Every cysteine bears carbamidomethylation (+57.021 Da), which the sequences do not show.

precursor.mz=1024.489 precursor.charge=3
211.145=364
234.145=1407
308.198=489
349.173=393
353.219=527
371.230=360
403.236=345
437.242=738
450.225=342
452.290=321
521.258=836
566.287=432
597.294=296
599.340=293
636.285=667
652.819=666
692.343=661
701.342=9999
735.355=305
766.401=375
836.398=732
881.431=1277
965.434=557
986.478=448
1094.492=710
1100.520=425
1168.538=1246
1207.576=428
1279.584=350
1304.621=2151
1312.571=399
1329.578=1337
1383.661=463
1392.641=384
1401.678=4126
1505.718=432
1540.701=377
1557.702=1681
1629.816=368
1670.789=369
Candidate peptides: {"LGLSIDEEENNDIDLPPLEETVDATDSK": "99%"}
Modified residues: none | Calculated mass: 3070.4354 Da | Matched intensity: 86% | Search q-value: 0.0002 | Order not fixed by the main ion series: L1-S4, I5-D6, N11-D12, S27-K28
Annotation: 701.342 = y13²⁺, 1401.678 = y13, 1304.621 = y12, 1557.702 = b14, 234.145 = y2, 1329.578 = b12, 521.258 = y5, 437.242 = internal PPLE, 836.398 = y8, 1094.492 = y10, 636.285 = y6, 652.819 = y12²⁺, 692.343 = y13-H2O²⁺, 965.434 = y9, 353.219 = b4-H2O, 308.198 = internal LPP, 1383.661 = y13-H2O, 986.478 = b9, 566.287 = internal PPLEE, 1207.576 = y11, 1100.520 = b10, 1312.571 = b12-NH3, 349.173 = y3, 1670.789 = b15, 1629.816 = y15, 211.145 = internal LP, 371.230 = b4, 450.225 = y4, 735.355 = y7, 599.340 = b6

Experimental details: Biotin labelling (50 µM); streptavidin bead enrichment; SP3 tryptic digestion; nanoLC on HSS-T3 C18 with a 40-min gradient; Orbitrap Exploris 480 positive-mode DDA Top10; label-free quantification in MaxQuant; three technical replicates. Recorded for this sample: organism: Plasmodium falciparum; strain: NF54; extract: streptavidin pull-down of biotinylated proteins; method: nanoLC-MS/MS Orbitrap Exploris 480 DDA positive mode. The protease here was trypsin. MS/MS fragmentation: HCD.